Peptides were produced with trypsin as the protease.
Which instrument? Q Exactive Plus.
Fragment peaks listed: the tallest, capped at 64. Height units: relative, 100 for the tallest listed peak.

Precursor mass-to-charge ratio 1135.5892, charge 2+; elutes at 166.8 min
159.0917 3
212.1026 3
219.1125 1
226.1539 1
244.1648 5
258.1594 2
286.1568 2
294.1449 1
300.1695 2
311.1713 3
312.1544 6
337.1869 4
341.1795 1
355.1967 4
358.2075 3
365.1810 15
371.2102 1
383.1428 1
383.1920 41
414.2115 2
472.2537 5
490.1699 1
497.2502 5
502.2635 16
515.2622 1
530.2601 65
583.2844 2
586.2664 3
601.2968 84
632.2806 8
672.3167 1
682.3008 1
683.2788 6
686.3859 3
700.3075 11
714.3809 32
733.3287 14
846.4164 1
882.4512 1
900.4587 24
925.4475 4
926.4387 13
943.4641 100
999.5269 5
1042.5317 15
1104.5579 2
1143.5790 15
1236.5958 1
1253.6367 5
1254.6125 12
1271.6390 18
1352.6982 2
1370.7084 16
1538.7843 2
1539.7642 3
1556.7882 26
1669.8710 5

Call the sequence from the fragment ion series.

Precursor record: m/z 1135.5892 | charge 2+ | neutral mass 2269.164 Da.

y-ion ladder, read starting at the C-terminus, from H2O plus a proton (19.018):
y2 244.1648: +225.1470 = a gap, perhaps K + P
y3 358.2075: +114.0427 = N
y4 472.2537: +114.0462 = N
y5 632.2806: +160.0269 = C(+57.02)
y6 733.3287: +101.0481 = T
y7 846.4164: +113.0877 = L/I
y8 943.4641: +97.0477 = P
y9 1042.5317: +99.0676 = V
y10 1143.5790: +101.0473 = T
y11 1271.6390: +128.0600 = Q
y12 1370.7084: +99.0694 = V
y13 1556.7882: +186.0798 = W
y14 1669.8710: +113.0828 = L/I
End of the y ladder to MH+: 600.30 = an unresolved gap

b series from the N-terminal end, starting value H+ (1.007):
b 312.1544: +311.1471 = an unresolved gap
b 383.1920: +71.0376 = A
b 530.2601: +147.0681 = F
b 601.2968: +71.0367 = A
b 714.3809: +113.0841 = L/I
b 900.4587: +186.0778 = W
b 999.5269: +99.0682 = V

From these steps alone: (311.1471 Da)AFALWVQTVPLTC[Carbamidomethyl]NN(225.1470 Da). I and L are not distinguished.

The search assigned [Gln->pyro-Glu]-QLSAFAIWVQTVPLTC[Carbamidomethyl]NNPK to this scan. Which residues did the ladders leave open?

The gap of 311.1471 is [Gln->pyro-Glu]-QLS, calculated 311.148.
The gap of 225.1470 is PK, calculated 225.148.
The peptide's calculated mass is 2269.157 Da.

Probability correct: 99%
Explained peaks:
mz,ion
159.0917,immonium W
212.1026,NP internal
219.1125,AF internal
226.1539,y2-18
244.1648,y2
258.1594,WV-28 internal
286.1568,WV internal
294.1449,b3-18
300.1695,IW internal
312.1544,b3
341.1795,y3-17
355.1967,a4
358.2075,y3
365.1810,b4-18
371.2102,AIW internal
383.1920,b4
414.2115,WVQ internal
472.2537,y4
490.1699,TC[Carbamidomethyl]NN internal
502.2635,a5
515.2622,WVQT internal
530.2601,b5
583.2844,b6-18
586.2664,PLTC[Carbamidomethyl]N internal
601.2968,b6
632.2806,y5
686.3859,a7
700.3075,PLTC[Carbamidomethyl]NN internal
714.3809,b7
733.3287,y6
846.4164,y7
882.4512,b8-18
900.4587,b8
925.4475,y8-18
926.4387,y8-17
943.4641,y8
999.5269,b9
1042.5317,y9
1143.5790,y10
1253.6367,y11-18
1254.6125,y11-17
1271.6390,y11
1352.6982,y12-18
1370.7084,y12
1538.7843,y13-18
1539.7642,y13-17
1556.7882,y13
1669.8710,y14